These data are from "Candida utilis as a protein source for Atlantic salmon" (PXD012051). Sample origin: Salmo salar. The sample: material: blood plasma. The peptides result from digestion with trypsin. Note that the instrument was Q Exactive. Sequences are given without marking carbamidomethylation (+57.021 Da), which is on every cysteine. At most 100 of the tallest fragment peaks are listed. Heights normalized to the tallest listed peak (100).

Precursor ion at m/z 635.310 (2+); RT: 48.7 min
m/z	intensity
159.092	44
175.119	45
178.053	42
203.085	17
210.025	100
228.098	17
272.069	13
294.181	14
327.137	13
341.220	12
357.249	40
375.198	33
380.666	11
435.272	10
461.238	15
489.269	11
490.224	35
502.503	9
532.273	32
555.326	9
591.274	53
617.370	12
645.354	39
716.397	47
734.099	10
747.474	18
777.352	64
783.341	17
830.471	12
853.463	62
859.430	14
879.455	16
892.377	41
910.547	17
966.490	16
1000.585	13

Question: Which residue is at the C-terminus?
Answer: That is lysine (K).

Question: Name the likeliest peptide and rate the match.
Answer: AMTSYALANAEK (prob. 0.99)

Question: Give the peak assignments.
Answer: y4+ = 461.238 | y5+ = 532.273 | y6+ = 645.354 | y7+ = 716.397 | y8+ = 879.455 | y9+ = 966.490 | b2+ = 203.085 | y11-NH3++ = 591.274

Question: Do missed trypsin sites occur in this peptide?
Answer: Count: 0.

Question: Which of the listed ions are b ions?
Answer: b2.